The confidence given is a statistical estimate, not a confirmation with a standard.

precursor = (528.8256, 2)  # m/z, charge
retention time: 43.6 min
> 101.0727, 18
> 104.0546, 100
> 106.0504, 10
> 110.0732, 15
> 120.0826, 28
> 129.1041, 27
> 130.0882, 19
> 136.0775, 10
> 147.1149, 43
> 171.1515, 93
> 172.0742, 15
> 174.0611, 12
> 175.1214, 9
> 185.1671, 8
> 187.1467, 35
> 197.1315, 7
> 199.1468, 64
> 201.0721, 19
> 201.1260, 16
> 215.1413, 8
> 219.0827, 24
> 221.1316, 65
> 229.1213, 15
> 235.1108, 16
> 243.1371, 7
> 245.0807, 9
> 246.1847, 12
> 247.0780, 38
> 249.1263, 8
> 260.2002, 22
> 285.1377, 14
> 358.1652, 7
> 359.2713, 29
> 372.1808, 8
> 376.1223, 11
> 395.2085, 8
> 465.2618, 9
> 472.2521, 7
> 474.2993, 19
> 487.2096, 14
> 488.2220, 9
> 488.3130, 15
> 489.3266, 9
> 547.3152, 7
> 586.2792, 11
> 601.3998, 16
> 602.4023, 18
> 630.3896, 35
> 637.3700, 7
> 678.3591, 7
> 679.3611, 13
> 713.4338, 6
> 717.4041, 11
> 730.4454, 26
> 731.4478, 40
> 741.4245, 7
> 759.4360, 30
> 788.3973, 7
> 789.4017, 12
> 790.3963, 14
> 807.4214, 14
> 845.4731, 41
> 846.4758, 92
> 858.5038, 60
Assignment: VVVEGVN(+0.98)IVK
Reliability: high, 99%
PTMs: deamidation on N7
Formula: C48H85N11O15
Calculated mass: 1055.6227 Da
Precursor error: +13.2 ppm
Backbone bonds with an ion: 7 of 9
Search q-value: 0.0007
Protein: Large ribosomal subunit protein uL24 (rplX, A0AB35FZP4)
Residues: 33-42
Protein's organism: Leuconostoc gelidum
Measured neutral mass: 1055.637 Da
Order not fixed by the main ion series: G5-V6
Fragment ions:
> 101.0727, 18 <?>
> 104.0546, 100 <?>
> 106.0504, 10 <?>
> 110.0732, 15 <?>
> 120.0826, 28 <?>
> 129.1041, 27 <y1-H2O+>
> 130.0882, 19 <y1-NH3+>
> 136.0775, 10 <?>
> 147.1149, 43 <y1+>
> 171.1515, 93 <a2+>
> 172.0742, 15 <?>
> 174.0611, 12 <?>
> 175.1214, 9 <?>
> 185.1671, 8 <?>
> 187.1467, 35 <?>
> 197.1315, 7 <?>
> 199.1468, 64 <b2+>
> 201.0721, 19 <?>
> 201.1260, 16 <?>
> 215.1413, 8 <?>
> 219.0827, 24 <?>
> 221.1316, 65 <?>
> 229.1213, 15 <?>
> 235.1108, 16 <?>
> 243.1371, 7 <?>
> 245.0807, 9 <?>
> 246.1847, 12 <y2+>
> 247.0780, 38 <?>
> 249.1263, 8 <?>
> 260.2002, 22 <?>
> 285.1377, 14 <?>
> 358.1652, 7 <?>
> 359.2713, 29 <y3+>
> 372.1808, 8 <?>
> 376.1223, 11 <?>
> 395.2085, 8 <?>
> 465.2618, 9 <?>
> 472.2521, 7 <?>
> 474.2993, 19 <y4+>
> 487.2096, 14 <?>
> 488.2220, 9 <?>
> 488.3130, 15 <?>
> 489.3266, 9 <?>
> 547.3152, 7 <?>
> 586.2792, 11 <?>
> 601.3998, 16 <?>
> 602.4023, 18 <?>
> 630.3896, 35 <y6+>
> 637.3700, 7 <?>
> 678.3591, 7 <?>
> 679.3611, 13 <?>
> 713.4338, 6 <?>
> 717.4041, 11 <?>
> 730.4454, 26 <?>
> 731.4478, 40 <?>
> 741.4245, 7 <y7-H2O+>
> 759.4360, 30 <y7+>
> 788.3973, 7 <?>
> 789.4017, 12 <?>
> 790.3963, 14 <?>
> 807.4214, 14 <?>
> 845.4731, 41 <?>
> 846.4758, 92 <?>
> 858.5038, 60 <y8+>

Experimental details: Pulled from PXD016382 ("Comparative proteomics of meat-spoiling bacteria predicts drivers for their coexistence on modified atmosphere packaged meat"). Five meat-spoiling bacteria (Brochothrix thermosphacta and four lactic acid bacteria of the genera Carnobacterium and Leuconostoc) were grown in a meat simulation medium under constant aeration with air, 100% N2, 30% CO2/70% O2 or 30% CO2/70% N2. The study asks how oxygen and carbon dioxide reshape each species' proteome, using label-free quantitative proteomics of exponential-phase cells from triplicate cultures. The proteins underwent trypsin digestion. Mass spectrometer: Q Exactive HF-X. Fragmentation method: HCD.